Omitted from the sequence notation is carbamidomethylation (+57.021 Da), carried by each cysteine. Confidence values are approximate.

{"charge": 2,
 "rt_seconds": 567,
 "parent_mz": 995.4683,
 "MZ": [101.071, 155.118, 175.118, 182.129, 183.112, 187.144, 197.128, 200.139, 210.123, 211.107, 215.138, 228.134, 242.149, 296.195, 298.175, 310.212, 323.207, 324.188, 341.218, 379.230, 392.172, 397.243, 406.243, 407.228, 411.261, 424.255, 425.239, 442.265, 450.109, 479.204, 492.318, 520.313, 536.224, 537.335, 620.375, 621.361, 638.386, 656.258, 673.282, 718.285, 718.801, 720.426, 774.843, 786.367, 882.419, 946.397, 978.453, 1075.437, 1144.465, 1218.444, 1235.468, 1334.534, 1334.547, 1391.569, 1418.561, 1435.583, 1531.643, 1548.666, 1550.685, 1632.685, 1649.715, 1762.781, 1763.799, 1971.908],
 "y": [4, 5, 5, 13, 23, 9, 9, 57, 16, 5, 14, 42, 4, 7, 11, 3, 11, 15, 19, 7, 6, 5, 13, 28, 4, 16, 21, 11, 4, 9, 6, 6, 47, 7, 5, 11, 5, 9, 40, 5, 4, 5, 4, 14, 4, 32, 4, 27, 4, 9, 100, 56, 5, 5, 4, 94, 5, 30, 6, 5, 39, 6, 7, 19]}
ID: QVLTLTVCECLHGSGCR
Certainty: 99%
Modifications: only the fixed ones | Calculated monoisotopic mass: 1988.9230 Da | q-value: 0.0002 | Precursor neutral mass: 1988.922 Da
Peak identities:
  101.071 a1
  175.118 y1
  187.144 internal-LT-28
  197.128 internal-LT-18
  200.139 a2
  210.123 b2-18
  211.107 b2-17
  215.138 internal-LT
  228.134 b2
  323.207 b3-18
  324.188 b3-17
  341.218 b3
  392.172 y3
  424.255 b4-18
  425.239 b4-17
  442.265 b4
  450.109 internal-CEC
  479.204 y4
  536.224 y5
  537.335 b5-18
  638.386 b6-18
  656.258 y6-17
  673.282 y6
  774.843 y13^2+
  786.367 y7
  946.397 y8
  1075.437 y9
  1218.444 y10-17
  1235.468 y10
  1334.534 y11
  1418.561 y12-17
  1435.583 y12
  1531.643 y13-17
  1548.666 y13
  1632.685 y14-17
  1649.715 y14

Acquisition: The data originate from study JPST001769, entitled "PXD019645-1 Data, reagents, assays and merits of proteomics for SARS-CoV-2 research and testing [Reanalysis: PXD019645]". Digestion enzyme: trypsin. Data were collected on Orbitrap Fusion Lumos.